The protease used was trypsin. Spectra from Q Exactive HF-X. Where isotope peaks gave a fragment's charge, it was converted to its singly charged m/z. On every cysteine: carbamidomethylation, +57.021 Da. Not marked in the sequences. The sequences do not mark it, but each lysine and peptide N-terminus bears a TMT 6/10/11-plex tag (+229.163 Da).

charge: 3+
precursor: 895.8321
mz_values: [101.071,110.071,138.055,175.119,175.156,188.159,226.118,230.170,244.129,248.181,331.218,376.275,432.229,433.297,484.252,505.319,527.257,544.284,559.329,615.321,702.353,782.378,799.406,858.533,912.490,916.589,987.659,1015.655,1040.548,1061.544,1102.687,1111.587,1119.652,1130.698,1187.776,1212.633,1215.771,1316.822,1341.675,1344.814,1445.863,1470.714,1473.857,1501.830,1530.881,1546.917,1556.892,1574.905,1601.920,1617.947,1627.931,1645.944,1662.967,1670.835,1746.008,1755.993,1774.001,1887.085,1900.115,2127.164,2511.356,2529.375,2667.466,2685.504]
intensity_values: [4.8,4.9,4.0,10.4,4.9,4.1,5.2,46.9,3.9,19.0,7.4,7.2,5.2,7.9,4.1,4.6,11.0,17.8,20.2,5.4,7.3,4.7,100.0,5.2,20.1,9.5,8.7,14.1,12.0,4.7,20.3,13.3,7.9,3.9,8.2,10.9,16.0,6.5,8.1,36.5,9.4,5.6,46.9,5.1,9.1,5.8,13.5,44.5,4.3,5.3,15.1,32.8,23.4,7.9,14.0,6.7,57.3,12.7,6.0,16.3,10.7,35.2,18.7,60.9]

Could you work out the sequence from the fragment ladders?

The precursor ion at m/z 895.8321 carries charge 3+, so its neutral mass is 2684.474 Da.

y series, read from the C-terminus, starting from water plus a proton (19.018):
y1 175.119: +156.101 = R
y? 544.284: +369.165 = an unread stretch
y? 615.321: +71.037 = A
y? 702.353: +87.032 = S
y? 799.406: +97.053 = P
y? 912.490: +113.084 = L/I
y? 1040.548: +128.058 = Q
y? 1111.587: +71.039 = A
y? 1212.633: +101.046 = T
y? 1341.675: +129.042 = E
y? 1470.714: +129.039 = E
y? 1670.835: +200.121 = a gap that may be L/I + S, or T + V (this step gives no order)
y? 2127.164: +456.329 = a gap that may be K(+229.16) + V (this step gives no order)
Gap between the last y ion and the whole peptide (MH+): 558.32 = an unread stretch

Start at 1.007 (a proton) and follow the b series from the N-terminus:
b1 331.218: +330.211 = T with the terminal +229.16
b3 559.329: +228.111 = a gap that may be D + L/I, or E + V, or M + P (this step gives no order)
b4 916.589: +357.260 = K(+229.16)
b5 1015.655: +99.066 = V
b6 1102.687: +87.032 = S
b7 1215.771: +113.084 = L/I
b8 1344.814: +129.043 = E
b9 1473.857: +129.043 = E
b10 1574.905: +101.048 = T
b11 1645.944: +71.039 = A
b12 1774.001: +128.057 = Q
b13 1887.085: +113.084 = L/I
b? 2511.356: +624.271 = an unread stretch
MH+ - H2O - last b ion: 156.12 = R

Result: T[228.111]KVSLEETAQLPSA[369.165]R, incomplete where a mass is shown. Each L may be isoleucine.

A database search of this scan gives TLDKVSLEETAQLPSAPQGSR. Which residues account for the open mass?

228.111 = LD (calculated 228.111)
369.165 = PQGS (calculated 369.165)
Peptide mass: 2684.475 Da (calculated).

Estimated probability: 99%
Assigned peaks:
y1+ 175.119
y5+ 544.284
y6+ 615.321
y7+ 702.353
y8+ 799.406
y9+ 912.490
y10+ 1040.548
y11+ 1111.587
y12+ 1212.633
y13+ 1341.675
y14+ 1470.714
y16+ 1670.835
y18+ 2127.164
b1+ 331.218
b3+ 559.329
b4+ 916.589
b5+ 1015.655
b6+ 1102.687
b7+ 1215.771
b8+ 1344.814
b9+ 1473.857
b10+ 1574.905
b11+ 1645.944
b12+ 1774.001
b13+ 1887.085
b20+ 2511.356
y5-NH3+ 527.257
y8-NH3+ 782.378
b10-H2O+ 1556.892
b11-H2O+ 1627.931
b12-H2O+ 1755.993
a5+ 987.659
a7+ 1187.776
a8+ 1316.822
a9+ 1445.863
a10+ 1546.917
a11+ 1617.947
a12+ 1746.008
int(PQ) 226.118
imm Q 101.071
cleaved tag 230.170